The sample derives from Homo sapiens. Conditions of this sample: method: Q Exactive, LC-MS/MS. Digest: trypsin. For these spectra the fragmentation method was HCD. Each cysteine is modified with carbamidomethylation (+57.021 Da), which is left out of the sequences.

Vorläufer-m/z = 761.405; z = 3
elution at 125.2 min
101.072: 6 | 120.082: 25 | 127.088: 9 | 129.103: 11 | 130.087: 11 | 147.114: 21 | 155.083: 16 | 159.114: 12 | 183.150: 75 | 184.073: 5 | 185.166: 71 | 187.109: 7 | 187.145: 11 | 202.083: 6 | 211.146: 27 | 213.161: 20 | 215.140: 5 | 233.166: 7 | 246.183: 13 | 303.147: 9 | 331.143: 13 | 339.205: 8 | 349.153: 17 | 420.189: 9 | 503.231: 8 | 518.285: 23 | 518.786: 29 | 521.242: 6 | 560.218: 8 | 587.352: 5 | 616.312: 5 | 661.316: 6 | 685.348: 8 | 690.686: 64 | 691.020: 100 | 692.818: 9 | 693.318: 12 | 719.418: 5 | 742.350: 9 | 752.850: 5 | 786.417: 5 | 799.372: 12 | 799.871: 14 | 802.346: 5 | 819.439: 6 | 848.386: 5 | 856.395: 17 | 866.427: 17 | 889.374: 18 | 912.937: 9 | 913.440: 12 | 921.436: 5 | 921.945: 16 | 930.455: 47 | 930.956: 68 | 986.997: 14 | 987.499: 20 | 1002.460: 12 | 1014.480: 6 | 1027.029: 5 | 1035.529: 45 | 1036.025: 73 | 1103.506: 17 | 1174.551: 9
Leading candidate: VIPIQCNIRN[Deamidated]EEEVNNLVK [tentative, 50%]; alternatively VIPIQCN[Deamidated]IRNEEEVNNLVK [speculative, 30%]
The site of the modification is ambiguous.
Precursor neutral mass: 2281.193 Da
Peak labels (first sequence):
imm Q 101.072
y1-H2O+ 129.103
y1-NH3+ 130.087
y1+ 147.114
a2+ 185.166
b2+ 213.161
y2+ 246.183
internal-PIQ 339.205
y5+ 587.352
y17+++ 690.686
y17+++ isotope 691.020
y13++ 786.417
y14++ 866.427
y15-NH3++ 921.945
y15++ 930.455
y15++ isotope 930.956
y16++ 986.997
y16++ isotope 987.499
y17++ 1035.529
y17++ isotope 1036.025